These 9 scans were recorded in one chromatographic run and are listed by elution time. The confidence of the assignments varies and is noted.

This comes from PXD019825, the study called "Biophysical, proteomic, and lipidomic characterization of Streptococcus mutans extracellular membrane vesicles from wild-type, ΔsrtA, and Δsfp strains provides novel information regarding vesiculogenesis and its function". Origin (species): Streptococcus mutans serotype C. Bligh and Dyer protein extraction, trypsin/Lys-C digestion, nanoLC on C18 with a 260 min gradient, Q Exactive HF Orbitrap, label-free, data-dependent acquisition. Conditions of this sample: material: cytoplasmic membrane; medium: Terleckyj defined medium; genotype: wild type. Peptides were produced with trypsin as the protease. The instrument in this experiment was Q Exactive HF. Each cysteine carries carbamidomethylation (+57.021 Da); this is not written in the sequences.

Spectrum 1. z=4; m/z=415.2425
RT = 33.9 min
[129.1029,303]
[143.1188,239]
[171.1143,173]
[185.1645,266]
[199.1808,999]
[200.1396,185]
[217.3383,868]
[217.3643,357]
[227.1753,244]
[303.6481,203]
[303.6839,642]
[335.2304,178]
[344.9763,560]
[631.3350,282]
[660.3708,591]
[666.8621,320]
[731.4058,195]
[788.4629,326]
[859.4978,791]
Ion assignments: 660.3708 y5, 788.4629 y6 +K, 859.4978 y7 +A, 631.3350 y11(2+), 666.8621 y12(2+) +A, 227.1753 b2 +II, 129.1029 y1-H2O, 200.1396 y3-NH3(2+), 199.1808 a2, 143.1188 internal-VA-CO, 171.1143 internal-VA
ID: IIVASDTVAKDELRK
P(correct): 0.90

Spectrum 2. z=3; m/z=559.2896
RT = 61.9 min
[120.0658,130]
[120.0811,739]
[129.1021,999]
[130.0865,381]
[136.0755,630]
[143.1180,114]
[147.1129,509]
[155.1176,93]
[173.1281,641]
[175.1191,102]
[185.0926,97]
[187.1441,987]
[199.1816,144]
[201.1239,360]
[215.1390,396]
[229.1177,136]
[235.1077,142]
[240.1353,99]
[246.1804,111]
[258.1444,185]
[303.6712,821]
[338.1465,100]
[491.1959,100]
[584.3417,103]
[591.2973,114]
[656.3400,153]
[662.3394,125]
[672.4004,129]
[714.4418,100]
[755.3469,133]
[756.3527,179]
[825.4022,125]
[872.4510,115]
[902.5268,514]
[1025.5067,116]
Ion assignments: 147.1129 y1 +K, 246.1804 y2 +V, 591.2973 y5 +SEE, 662.3394 y6 +A, 825.4022 y7 +Y, 1025.5067 y9 +TV, 201.1239 b2 +SL, 129.1021 y1-H2O, 130.0865 y1-NH3, 173.1281 a2, 338.1465 internal-EAH, 136.0755 immonium Y
ID: SLEAHLTVYASEEVK
P(correct): 0.99

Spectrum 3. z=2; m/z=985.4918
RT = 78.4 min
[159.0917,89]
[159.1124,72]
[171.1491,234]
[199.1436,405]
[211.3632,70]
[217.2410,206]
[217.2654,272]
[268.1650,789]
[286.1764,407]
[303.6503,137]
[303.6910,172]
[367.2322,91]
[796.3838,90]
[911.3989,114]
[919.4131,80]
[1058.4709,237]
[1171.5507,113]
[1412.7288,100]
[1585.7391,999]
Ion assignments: 796.3838 y7, 911.3989 y8 +D, 1058.4709 y9 +F, 1171.5507 y10 +L, 1585.7391 y14, 199.1436 b2 +VV, 286.1764 b3 +S, 268.1650 b3-H2O, 367.2322 b4-H2O, 171.1491 a2
ID: VVSVPSTELFDEQSAAYK
P(correct): 0.90

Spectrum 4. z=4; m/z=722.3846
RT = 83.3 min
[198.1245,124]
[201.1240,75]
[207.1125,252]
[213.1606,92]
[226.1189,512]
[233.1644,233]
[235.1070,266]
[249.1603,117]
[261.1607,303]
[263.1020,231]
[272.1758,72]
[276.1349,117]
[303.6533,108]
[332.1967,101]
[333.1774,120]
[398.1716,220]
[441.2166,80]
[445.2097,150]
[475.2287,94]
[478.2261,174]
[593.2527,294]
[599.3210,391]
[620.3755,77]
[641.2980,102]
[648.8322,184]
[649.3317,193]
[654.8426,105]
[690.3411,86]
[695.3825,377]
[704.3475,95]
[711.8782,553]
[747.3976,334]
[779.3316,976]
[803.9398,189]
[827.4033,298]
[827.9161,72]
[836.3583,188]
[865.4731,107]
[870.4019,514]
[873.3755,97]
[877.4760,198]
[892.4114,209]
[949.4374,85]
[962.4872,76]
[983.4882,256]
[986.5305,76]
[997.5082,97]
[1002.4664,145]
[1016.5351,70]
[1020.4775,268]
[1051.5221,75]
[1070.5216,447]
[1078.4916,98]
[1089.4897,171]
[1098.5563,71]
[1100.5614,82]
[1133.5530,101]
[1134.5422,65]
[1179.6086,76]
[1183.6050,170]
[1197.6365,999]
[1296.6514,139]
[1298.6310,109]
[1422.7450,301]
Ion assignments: 333.1774 y3 +GEK, 695.3825 y6 +PHK, 986.5305 y8 +YK, 1197.6365 y10 +PN, 599.3210 y10(2+), 1422.7450 y12 +PQ, 711.8782 y12(2+), 747.3976 y13(2+) +A, 803.9398 y14(2+) +L, 877.4760 y15(2+) +F, 276.1349 b2 +FQ, 779.3316 b6, 836.3583 b7 +G, 949.4374 b8 +L, 1020.4775 b9 +A, 1133.5530 b10 +I, 1179.6086 y10-H2O, 654.8426 y11-NH3(2+), 1002.4664 b9-H2O, 198.1245 internal-PQ-CO, 226.1189 internal-PQ, 233.1644 internal-IF-CO, 261.1607 internal-IF, 332.1967 internal-AIF
ID: FQSEWTGLAIFLAPQPNYKPHKGEK
P(correct): 0.90
Probable second peptide in the scan: FDLSITQAEYMK (2+, m/z 723.35): 263.1020 b2, 441.2166 y3, 641.2980 y5, 870.4019 y7, 983.4882 y8, 1070.5216 y9, 1183.6050 y10, 1298.6310 y11

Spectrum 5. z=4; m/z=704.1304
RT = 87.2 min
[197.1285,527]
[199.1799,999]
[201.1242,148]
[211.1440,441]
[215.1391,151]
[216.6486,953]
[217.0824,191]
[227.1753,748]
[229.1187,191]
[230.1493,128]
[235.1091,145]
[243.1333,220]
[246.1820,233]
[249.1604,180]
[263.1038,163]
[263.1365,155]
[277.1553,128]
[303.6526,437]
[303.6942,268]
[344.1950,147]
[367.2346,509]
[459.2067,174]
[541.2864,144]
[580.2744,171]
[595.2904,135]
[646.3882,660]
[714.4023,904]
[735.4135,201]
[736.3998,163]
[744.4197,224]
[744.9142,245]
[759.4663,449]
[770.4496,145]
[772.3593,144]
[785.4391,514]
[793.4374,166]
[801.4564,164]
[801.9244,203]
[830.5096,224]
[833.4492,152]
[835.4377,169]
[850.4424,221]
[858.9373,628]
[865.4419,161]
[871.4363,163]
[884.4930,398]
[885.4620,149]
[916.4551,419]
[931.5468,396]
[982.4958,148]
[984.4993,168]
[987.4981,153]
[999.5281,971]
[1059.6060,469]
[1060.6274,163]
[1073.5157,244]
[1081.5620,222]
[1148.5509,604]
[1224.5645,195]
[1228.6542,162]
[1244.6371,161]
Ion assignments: 246.1820 y2 +VK, 714.4023 y6, 785.4391 y7 +A, 884.4930 y8 +V, 999.5281 y9 +D, 1228.6542 y11 +TK, 835.4377 y22(3+), 197.1285 b2 +VP, 1081.5620 b10, 541.2864 b10(2+), 982.4958 y9-NH3
ID: VPILFSHSEAVYIETKDVAPIEEVK
P(correct): 0.90

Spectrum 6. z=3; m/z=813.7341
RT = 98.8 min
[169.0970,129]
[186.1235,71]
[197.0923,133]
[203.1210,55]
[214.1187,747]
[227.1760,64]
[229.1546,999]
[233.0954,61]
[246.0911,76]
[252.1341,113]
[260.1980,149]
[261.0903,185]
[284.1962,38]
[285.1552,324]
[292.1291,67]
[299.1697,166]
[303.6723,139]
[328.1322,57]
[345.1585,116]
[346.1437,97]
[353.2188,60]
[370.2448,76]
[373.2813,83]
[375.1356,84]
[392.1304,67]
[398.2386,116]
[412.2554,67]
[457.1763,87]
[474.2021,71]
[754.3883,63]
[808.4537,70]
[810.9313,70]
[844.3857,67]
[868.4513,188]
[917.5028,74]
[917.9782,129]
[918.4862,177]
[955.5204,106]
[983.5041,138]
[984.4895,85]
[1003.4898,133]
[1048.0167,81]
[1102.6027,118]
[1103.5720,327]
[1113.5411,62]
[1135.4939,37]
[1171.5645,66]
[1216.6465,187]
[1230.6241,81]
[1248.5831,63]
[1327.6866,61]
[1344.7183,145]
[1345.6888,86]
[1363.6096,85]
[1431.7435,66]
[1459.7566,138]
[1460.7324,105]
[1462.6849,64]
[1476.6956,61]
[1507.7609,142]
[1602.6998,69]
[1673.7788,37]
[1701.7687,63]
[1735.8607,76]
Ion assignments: 260.1980 y2 +LK, 373.2813 y3 +I, 917.5028 y8, 1103.5720 y10 +GE, 1216.6465 y11 +I, 1344.7183 y12 +Q, 1507.7609 y13 +Y, 754.3883 y13(2+), 810.9313 y14(2+) +L, 1735.8607 y15 +D, 868.4513 y15(2+), 917.9782 y16(2+) +V, 983.5041 y17(2+) +M, 1048.0167 y18(2+) +E, 1113.5411 y19(2+) +M, 214.1187 b2 +VN, 345.1585 b3 +M, 474.2021 b4 +E, 1327.6866 y12-NH3, 197.0923 b2-NH3, 328.1322 b3-NH3, 457.1763 b4-NH3, 186.1235 a2, 227.1760 internal-IL, 233.0954 internal-ME-CO, 246.0911 internal-NM, 261.0903 internal-ME, 292.1291 internal-YQ, 299.1697 internal-QIG, 346.1437 internal-MVD, 375.1356 internal-NME, 392.1304 internal-MEM, 918.4862 y16(2+) M+1
ID: VNMEMVDLYQIGETRGDDILK
P(correct): 0.99

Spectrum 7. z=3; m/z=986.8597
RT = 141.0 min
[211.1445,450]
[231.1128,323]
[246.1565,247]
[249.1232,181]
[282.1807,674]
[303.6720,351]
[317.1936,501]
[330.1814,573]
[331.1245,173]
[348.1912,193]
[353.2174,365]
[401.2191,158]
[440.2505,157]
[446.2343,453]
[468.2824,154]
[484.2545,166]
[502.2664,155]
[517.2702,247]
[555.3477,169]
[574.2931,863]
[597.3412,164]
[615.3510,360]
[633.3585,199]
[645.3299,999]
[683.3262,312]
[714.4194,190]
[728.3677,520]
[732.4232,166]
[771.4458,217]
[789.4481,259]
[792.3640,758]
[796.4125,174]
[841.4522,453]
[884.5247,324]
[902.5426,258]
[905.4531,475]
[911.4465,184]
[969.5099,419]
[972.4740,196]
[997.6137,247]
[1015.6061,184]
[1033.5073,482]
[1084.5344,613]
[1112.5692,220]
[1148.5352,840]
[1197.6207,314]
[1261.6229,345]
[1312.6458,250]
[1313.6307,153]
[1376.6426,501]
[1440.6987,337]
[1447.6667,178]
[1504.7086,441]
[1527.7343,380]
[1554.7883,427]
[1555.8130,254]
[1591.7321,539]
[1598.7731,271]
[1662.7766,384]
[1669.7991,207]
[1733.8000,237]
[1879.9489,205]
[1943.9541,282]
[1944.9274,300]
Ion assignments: 246.1565 y2 +AR, 317.1936 y3 +A, 446.2343 y4 +E, 517.2702 y5 +A, 574.2931 y6 +G, 645.3299 y7 +A, 792.3640 y8 +M[+15.9949], 905.4531 y9 +L, 1033.5073 y10 +Q, 1148.5352 y11 +D, 1261.6229 y12 +L, 1376.6426 y13 +D, 1447.6667 y14 +A, 1504.7086 y15 +G, 1591.7321 y16 +S, 1662.7766 y17 +A, 1733.8000 y18 +A, 1943.9541 y20 +PI, 972.4740 y20(2+), 249.1232 b2 +FT, 348.1912 b3 +V, 633.3585 b6 +LTA, 732.4232 b7 +V, 789.4481 b8 +G, 902.5426 b9 +L, 1015.6061 b10 +L, 728.3677 y8-CH4SO, 841.4522 y9-CH4SO, 969.5099 y10-CH4SO, 1084.5344 y11-CH4SO, 1197.6207 y12-CH4SO, 1312.6458 y13-CH4SO, 1440.6987 y15-CH4SO, 1527.7343 y16-CH4SO, 1598.7731 y17-CH4SO, 1879.9489 y20-CH4SO, 231.1128 b2-H2O, 330.1814 b3-H2O, 615.3510 b6-H2O, 714.4194 b7-H2O, 771.4458 b8-H2O, 884.5247 b9-H2O, 997.6137 b10-H2O, 211.1445 internal-LP, 282.1807 internal-PIA, 331.1245 internal-SGAD, 353.2174 internal-PIAA, 440.2505 internal-PIAAS
ID: FTVLTAVGLLPIAASGADLDQLM[+15.9949]AGAEAAR
P(correct): 0.99

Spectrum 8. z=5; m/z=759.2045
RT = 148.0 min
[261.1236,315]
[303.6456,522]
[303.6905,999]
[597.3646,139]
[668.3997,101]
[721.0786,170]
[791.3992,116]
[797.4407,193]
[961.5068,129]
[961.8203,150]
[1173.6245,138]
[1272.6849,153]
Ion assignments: 791.3992 y7, 961.5068 y9 +GI, 597.3646 b6, 668.3997 b7 +A, 797.4407 b8 +E
ID: VAEALLAELPYILEENAKDVALAQEHGISAIMVDR
P(correct): 0.60

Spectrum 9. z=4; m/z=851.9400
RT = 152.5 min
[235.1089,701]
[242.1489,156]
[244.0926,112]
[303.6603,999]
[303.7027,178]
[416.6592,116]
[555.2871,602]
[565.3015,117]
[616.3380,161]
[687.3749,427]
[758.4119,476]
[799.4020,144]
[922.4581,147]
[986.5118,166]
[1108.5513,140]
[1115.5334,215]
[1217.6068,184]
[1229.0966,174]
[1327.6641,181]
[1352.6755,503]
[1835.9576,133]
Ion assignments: 616.3380 y5, 687.3749 y6 +A, 758.4119 y7 +A, 242.1489 b2 +IQ, 555.2871 b5 +AQN, 799.4020 b7 +PF
ID: IQAQNPFTISDETLFEILQTEDLAANNLQK
P(correct): 0.60